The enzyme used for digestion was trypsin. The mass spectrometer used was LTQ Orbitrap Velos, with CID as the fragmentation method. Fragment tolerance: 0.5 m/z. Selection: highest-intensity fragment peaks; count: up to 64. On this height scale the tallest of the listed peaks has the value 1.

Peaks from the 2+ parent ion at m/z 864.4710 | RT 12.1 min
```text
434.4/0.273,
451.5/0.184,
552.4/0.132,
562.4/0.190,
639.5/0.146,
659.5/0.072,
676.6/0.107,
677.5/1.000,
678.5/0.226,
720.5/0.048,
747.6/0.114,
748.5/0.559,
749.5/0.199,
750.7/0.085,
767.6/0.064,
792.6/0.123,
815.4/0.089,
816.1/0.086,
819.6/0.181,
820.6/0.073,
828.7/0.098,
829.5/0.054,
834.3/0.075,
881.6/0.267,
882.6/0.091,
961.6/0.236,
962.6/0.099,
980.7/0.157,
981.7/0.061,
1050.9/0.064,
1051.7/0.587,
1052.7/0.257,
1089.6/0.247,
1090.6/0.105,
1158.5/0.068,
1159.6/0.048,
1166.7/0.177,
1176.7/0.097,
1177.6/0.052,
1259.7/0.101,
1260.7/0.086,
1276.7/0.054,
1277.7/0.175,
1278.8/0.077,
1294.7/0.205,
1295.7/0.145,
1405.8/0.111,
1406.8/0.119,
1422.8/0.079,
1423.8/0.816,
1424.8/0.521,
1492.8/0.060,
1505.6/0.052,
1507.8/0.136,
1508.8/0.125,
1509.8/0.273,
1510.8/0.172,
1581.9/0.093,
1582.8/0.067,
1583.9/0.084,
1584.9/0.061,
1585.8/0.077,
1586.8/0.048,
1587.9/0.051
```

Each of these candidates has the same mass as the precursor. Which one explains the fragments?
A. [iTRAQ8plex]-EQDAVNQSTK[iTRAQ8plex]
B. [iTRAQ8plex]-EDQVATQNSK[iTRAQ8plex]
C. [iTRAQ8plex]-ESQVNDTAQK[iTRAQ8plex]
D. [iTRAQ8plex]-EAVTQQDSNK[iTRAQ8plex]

Choice A, [iTRAQ8plex]-EQDAVNQSTK[iTRAQ8plex].

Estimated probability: 99%
Explained peaks:
  677.5 b3
  1051.7 y7
  748.5 b4
  434.4 b1
  881.6 y5
  1052.7 y7 iso1
  1089.6 b7
  961.6 b6
  678.5 b3 iso1
  1294.7 y9
  562.4 b2
  451.5 y1
  1166.7 y8
  1277.7 b9
  980.7 y6
  639.5 y3
  1295.7 y9 iso1
  552.4 y2
  1090.6 b7 iso1
  1259.7 b9-18
  1176.7 b8
  882.6 y5 iso1
  1278.8 b9 iso1
  659.5 b3-18
  1158.5 b8-18
  767.6 y4
  981.7 y6 iso1
  1276.7 y9-18
  1177.6 b8 iso1
  720.5 a4